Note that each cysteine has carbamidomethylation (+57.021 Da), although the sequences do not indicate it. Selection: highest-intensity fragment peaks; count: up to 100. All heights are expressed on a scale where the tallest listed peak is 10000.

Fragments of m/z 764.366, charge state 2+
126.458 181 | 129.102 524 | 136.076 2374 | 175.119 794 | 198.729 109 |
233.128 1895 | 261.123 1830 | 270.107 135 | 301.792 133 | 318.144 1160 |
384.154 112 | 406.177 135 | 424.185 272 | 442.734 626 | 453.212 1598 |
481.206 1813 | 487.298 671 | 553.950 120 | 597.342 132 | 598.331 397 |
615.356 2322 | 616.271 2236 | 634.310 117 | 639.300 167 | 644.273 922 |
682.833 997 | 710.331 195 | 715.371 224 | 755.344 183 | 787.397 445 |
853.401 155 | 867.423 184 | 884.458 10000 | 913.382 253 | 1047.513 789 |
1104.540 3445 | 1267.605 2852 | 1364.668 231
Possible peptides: {"YPYGYPGDQPSKR": "99%"}
Molecular formula: C70H98N18O21 | Backbone bonds with an ion: 9 of 12 | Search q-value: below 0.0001 | Observed mass: 1526.717 Da | Order not shown by the fragments: G7-D8, P10-K12
Labelled peaks: Y immonium = 136.076, y(1) = 175.119, a(2) = 233.128, b(2) = 261.123, int(PGD) = 270.107, int(PYG) = 318.144, int(YGY) = 384.154, b(3)-H2O = 406.177, b(3) = 424.185, y(8)²⁺ = 442.734, a(4) = 453.212, b(4) = 481.206, y(4) = 487.298, y(5)-H2O = 597.342, y(5)-NH3 = 598.331, y(5) = 615.356, y(11)²⁺ = 634.310, b(5) = 644.273, y(12)²⁺ = 682.833, y(7) = 787.397, y(8)-NH3 = 867.423, y(8) = 884.458, b(8) = 913.382, y(9) = 1047.513, y(10) = 1104.540, y(11) = 1267.605, y(12) = 1364.668

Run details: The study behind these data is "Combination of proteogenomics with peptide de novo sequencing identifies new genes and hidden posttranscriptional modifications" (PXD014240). This sample is of Sordaria macrospora origin. Experimental condition: strain: R19027 (wild type); genotype: wild type; genome: PRJNA391581; material: mycelium; time: 7 days; medium: BMM liquid medium; method: trypsin digestion, pH 8. Enzymatic digestion was performed using trypsin.